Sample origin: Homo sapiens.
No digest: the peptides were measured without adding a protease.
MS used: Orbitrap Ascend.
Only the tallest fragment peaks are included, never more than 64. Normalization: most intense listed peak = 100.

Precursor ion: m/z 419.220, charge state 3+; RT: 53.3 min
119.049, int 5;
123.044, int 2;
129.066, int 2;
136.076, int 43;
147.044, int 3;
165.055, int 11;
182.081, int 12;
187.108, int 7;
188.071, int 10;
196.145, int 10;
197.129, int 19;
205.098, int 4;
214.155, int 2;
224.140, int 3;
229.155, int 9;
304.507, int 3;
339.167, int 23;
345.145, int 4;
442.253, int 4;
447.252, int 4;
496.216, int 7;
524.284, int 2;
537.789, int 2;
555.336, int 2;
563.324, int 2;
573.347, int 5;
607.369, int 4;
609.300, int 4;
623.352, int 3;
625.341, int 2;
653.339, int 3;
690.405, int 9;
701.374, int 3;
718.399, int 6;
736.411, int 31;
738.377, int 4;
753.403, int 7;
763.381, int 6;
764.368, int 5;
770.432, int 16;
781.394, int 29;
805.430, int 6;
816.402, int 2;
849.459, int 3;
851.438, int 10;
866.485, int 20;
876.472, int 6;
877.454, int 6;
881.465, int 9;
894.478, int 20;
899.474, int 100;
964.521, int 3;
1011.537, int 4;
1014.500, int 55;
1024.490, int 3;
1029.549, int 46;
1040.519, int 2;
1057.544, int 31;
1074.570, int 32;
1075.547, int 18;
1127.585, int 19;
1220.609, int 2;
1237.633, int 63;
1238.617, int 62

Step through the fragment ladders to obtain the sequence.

The precursor ion at m/z 419.220 carries charge 3+, so its neutral mass is 1254.638 Da.

y ladder, read from the C-terminal end, beginning with water plus a proton (19.018):
y1 182.081: +163.063 = Y
y2 345.145: +163.064 = Y
y(n) 770.432: +425.287 = residues not identified by this step
y(n) 899.474: +129.042 = E
y(n) 1014.500: +115.026 = D
y(n) 1127.585: +113.085 = L/I
Remaining mass between the last y ion and MH+: 128.06 = Q

What the steps support is QLDE(425.287 Da)YY; they leave the rest open. Mass does not tell L from I, so L stands for either.

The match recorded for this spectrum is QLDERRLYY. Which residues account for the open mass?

- RRL: calculated 425.286, observed 425.287
Peptide mass: 1254.636 Da (calculated).

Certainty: 0.99
Annotation: immonium Y (136.076); y1 (182.081); a2 (214.155); b2-18 (224.140); b3-18 (339.167); y2 (345.145); int(ERR) (442.253); b7-18(2+) (447.252); b8(2+) (537.789); int(ERRL) (555.336); y5-17 (753.403); y5 (770.432); b6-17 (781.394); y6-18 (881.465); b7-17 (894.478); y6 (899.474); y7 (1014.500); b8-17 (1057.544); b8 (1074.570); y8 (1127.585)